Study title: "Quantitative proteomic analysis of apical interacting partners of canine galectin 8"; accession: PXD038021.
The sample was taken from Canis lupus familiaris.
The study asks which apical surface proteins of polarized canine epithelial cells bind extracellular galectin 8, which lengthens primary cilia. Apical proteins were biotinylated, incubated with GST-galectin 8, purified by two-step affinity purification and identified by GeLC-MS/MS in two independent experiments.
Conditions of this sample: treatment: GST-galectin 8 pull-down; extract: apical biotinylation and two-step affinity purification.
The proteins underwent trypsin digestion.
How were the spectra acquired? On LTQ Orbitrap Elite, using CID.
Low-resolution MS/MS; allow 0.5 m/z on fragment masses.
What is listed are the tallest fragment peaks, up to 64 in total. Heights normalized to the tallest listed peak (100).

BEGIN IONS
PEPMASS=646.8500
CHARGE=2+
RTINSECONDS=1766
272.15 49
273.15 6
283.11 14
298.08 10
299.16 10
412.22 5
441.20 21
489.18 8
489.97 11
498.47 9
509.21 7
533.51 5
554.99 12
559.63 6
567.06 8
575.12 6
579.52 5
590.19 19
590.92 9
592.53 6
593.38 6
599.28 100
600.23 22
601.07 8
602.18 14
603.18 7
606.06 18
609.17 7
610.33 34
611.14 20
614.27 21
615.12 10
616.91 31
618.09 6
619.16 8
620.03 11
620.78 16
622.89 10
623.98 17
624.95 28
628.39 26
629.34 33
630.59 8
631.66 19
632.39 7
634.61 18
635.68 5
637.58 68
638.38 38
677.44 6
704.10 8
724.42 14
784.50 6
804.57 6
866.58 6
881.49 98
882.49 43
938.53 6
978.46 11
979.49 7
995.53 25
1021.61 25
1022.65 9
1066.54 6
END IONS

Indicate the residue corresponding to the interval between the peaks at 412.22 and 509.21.
gap=96.99; residue=proline (P); residue mass=97.05

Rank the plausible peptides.
(ac)-AALNPGKPTEPR [0.99]

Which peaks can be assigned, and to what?
272.15 [y2], 298.08 [b3], 412.22 [b4], 441.20 [y8^2], 498.47 [y9^2], 509.21 [b5], 554.99 [y10^2], 599.28 [y5], 600.23 [y5 isotope], 637.58 [parent-H2O^2], 677.44 [b7-NH3], 784.50 [y7], 881.49 [y8], 882.49 [y8 isotope], 978.46 [y9-NH3], 979.49 [y9-NH3 isotope], 995.53 [y9], 1021.61 [b10], 1022.65 [b10 isotope]

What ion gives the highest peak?
Ion: y5. m/z: 599.28. Corresponds to the last 5 residues (PTEPR), charge 1+.

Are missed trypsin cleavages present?
No.